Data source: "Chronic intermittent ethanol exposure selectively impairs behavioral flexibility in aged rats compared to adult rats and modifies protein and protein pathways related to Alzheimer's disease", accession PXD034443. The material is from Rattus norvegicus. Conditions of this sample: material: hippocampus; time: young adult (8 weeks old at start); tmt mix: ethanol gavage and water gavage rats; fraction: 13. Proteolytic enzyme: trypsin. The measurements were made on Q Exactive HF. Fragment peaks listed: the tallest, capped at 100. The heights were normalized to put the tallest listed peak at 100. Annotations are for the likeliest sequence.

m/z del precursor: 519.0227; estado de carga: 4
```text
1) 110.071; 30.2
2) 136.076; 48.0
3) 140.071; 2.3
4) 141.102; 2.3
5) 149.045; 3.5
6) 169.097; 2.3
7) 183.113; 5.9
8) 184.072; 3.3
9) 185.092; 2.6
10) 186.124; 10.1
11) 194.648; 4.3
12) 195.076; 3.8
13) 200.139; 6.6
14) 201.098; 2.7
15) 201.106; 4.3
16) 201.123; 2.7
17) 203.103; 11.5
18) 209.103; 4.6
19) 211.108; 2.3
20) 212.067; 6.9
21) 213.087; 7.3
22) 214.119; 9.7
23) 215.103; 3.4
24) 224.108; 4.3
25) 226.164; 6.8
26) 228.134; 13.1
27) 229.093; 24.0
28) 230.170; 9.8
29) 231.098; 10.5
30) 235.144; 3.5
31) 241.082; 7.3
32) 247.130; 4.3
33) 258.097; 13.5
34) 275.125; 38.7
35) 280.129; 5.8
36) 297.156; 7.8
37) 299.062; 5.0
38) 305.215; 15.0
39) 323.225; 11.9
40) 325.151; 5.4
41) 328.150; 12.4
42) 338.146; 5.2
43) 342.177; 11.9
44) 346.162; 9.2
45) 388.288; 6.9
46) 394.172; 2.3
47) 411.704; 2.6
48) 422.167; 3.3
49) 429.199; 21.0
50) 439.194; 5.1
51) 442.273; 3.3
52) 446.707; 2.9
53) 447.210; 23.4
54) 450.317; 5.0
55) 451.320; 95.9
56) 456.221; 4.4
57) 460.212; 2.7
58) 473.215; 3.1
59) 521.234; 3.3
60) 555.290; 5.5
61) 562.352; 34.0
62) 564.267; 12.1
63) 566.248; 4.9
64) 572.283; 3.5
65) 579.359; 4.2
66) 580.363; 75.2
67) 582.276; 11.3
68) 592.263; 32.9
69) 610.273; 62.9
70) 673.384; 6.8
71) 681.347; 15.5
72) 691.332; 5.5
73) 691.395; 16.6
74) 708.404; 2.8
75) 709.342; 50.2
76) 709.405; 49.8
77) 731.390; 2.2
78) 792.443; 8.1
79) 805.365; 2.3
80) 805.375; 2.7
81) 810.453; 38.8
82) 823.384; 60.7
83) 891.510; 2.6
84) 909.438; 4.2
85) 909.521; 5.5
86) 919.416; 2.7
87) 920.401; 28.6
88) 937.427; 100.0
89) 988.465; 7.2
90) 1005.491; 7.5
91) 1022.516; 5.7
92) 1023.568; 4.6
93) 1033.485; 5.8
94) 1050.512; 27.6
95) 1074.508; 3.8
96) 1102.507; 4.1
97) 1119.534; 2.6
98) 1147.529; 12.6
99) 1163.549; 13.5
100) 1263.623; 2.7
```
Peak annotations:
110.071,H immonium
136.076,Y immonium
183.113,internal VT-H2O
186.124,internal VN-CO
200.139,internal NL-CO
201.098,internal NN-CO
201.123,internal VT
203.103,internal TE-CO
209.103,internal HA
213.087,internal TE-H2O
214.119,internal VN
215.103,b4-H2O++
224.108,b4++
226.164,y1++
228.134,internal NL
229.093,internal NN
231.098,internal TE
247.130,a2
275.125,b2
305.215,tag ion
328.150,b3-H2O
342.177,internal NNL
346.162,b3
429.199,b4-H2O
447.210,b4
451.320,y1
456.221,internal NNLN
460.212,b8-H2O++
473.215,internal HATY
562.352,y2-H2O
580.363,y2
582.276,a5
592.263,b5-H2O
610.273,b5
681.347,a6
691.332,b6-H2O
691.395,y3-H2O
709.342,b6
709.405,y3
792.443,y4-H2O
805.375,b7-H2O
810.453,y4
823.384,b7
891.510,y5-H2O
909.438,a8
909.521,y5
919.416,b8-H2O
920.401,b8-NH3
937.427,b8
1022.516,a9
1023.568,y6
1033.485,b9-NH3
1050.512,b9
1147.529,b10-NH3
1263.623,b11
Peptide call: HHATYVNNLNVTEEK[TMTpro]
Confidence: high, 99%
Runners-up: none found
Modifications: a TMTpro tag on K15 | Molecular formula: C84[13C]7H142N24[15N]2O29 | Theoretical neutral mass: 2072.0612 Da | Intensity explained: 83% | Bonds covered: 13 of 14 | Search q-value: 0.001